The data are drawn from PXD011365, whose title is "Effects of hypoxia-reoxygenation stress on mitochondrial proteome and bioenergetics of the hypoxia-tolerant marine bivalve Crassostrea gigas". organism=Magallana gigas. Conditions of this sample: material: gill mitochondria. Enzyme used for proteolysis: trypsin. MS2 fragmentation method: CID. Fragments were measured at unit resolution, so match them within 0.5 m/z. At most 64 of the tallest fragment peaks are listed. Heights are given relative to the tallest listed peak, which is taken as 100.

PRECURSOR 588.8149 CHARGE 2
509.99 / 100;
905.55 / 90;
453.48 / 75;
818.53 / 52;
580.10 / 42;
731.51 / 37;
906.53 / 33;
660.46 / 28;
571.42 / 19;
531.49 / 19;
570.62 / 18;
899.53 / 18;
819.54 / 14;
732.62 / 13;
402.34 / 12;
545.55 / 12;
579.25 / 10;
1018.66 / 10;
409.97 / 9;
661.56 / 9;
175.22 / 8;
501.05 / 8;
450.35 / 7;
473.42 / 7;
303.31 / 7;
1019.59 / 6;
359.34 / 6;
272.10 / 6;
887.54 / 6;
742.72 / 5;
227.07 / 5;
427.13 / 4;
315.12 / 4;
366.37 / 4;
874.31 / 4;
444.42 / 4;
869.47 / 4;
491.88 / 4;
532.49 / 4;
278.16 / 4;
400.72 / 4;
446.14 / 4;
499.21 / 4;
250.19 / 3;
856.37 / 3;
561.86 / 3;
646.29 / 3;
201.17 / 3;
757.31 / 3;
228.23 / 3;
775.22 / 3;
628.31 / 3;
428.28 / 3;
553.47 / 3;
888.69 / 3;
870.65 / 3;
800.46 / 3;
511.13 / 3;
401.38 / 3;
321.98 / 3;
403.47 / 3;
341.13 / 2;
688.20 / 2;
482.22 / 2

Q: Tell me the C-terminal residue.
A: Arginine, written R.

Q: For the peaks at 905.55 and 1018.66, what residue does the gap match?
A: Delta = 113.11; match: leucine or isoleucine (L/I) (residue mass 113.08).

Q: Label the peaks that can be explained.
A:
175.22	y1
303.31	y2
402.34	y3
531.49	y4
660.46	y5
731.51	y6
366.37	y6(2+)
818.53	y7
409.97	y7(2+)
905.55	y8
453.48	y8(2+)
1018.66	y9
509.99	y9(2+)
545.55	y10(2+)
359.34	b4
646.29	b7
800.46	y7-H2O
887.54	y8-H2O
628.31	b7-H2O
580.10	precursor-H2O(2+)
403.47	y3+i
532.49	y4+i
661.56	y5+i
732.62	y6+i
819.54	y7+i
888.69	y8-H2O+i
906.53	y8+i
1019.59	y9+i

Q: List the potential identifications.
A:
  SAISSAEEVKR: 99%

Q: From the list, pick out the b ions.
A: b4 and b7.